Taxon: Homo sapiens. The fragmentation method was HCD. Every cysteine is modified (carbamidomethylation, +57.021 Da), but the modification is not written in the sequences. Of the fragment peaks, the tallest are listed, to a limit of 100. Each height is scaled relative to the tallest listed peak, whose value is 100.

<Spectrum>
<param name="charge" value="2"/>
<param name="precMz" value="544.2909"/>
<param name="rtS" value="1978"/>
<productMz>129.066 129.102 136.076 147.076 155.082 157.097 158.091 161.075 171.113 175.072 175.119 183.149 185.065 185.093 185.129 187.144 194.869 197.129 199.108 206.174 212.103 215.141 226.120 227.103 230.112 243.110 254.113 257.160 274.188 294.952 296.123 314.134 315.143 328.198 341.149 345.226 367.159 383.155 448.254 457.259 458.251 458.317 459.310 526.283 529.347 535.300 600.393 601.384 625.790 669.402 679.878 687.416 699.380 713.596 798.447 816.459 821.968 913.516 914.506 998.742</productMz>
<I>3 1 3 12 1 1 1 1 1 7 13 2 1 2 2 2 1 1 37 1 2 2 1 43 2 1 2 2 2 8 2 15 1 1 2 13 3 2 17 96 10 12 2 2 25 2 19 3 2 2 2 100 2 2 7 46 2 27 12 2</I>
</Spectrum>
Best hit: SSPESAALAVR
Confidence: 99%
Share of listed intensity explained: 87%
Cleavages seen: 9 of 10
From protein: 1-acylglycerol-3-phosphate O-acyltransferase PNPLA3 (PNPLA3, Q9NST1)
Organism: Homo sapiens
Precursor neutral mass: 1086.567 Da
Order not fixed by the main ion series: none
Matched peaks:
| m/z | ion |
|---|---|
| 147.076 | a2 |
| 157.097 | SP-28 internal |
| 158.091 | y1-17 |
| 171.113 | AV internal |
| 175.072 | b2 |
| 175.119 | y1 |
| 185.093 | SP internal |
| 185.129 | AL internal |
| 199.108 | PE-28 internal |
| 212.103 | SAA-18 internal |
| 227.103 | PE internal |
| 230.112 | SAA internal |
| 254.113 | b3-18 |
| 257.160 | y2-17 |
| 274.188 | y2 |
| 296.123 | SPE-18 internal |
| 314.134 | SPE internal |
| 328.198 | y3-17 |
| 345.226 | y3 |
| 383.155 | b4-18 |
| 448.254 | y9-18(2+) |
| 457.259 | y9(2+) |
| 458.317 | y4 |
| 529.347 | y5 |
| 600.393 | y6 |
| 669.402 | y7-18 |
| 687.416 | y7 |
| 798.447 | y8-18 |
| 816.459 | y8 |
| 913.516 | y9 |